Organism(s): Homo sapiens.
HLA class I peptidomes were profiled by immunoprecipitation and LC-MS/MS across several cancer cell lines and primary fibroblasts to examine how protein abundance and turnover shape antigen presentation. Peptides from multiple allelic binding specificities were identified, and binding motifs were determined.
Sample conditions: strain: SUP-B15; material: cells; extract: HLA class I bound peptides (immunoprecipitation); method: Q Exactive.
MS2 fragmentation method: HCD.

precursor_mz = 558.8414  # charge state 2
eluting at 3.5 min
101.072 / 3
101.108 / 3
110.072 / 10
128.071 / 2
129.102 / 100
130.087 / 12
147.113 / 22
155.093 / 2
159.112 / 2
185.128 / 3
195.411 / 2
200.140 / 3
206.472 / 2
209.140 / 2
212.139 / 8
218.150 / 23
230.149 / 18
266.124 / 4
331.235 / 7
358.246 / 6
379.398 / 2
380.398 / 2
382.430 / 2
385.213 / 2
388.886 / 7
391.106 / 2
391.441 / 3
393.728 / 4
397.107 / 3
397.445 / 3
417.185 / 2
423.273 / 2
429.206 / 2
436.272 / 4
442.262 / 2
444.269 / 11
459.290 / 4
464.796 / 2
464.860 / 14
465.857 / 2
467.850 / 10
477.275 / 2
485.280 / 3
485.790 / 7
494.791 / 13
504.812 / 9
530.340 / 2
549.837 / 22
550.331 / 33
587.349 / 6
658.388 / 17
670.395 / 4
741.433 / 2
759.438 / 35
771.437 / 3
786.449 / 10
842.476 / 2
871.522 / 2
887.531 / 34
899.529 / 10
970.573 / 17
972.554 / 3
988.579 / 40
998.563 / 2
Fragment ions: 129.102 y1-H2O | 988.579 y9 | 759.438 y7 | 887.531 y8 | 550.331 parent-NH3²⁺ | 218.150 y2 | 147.113 y1 | 549.837 parent-H2O²⁺ | 230.149 b2 | 970.573 b9 | 658.388 b6 | 494.791 y9²⁺ | 130.087 y1-NH3 | 444.269 y8²⁺ | 786.449 b7 | 899.529 b8 | 212.139 b2-H2O | 331.235 y3 | 485.790 b9²⁺ | 587.349 y5 | 358.246 b3 | 459.290 b4 | 393.728 b7²⁺ | 185.128 int(IA) | 200.140 y2-H2O | 101.072 Imm-Q | 101.108 a1 | 477.275 b9-NH3²⁺ | 741.433 y7-H2O | 429.206 int(TAQQ) | 442.262 b4-NH3 | 385.213 b7-NH3²⁺
Candidate: KTKTAQQIAK
How sure: confident, 99%
Other candidates: none found
Modified residues: none
Monoisotopic mass: 1115.6663 Da
Bond coverage: 9 of 9
Measured neutral mass: 1115.668 Da
Order not fixed by the main ion series: none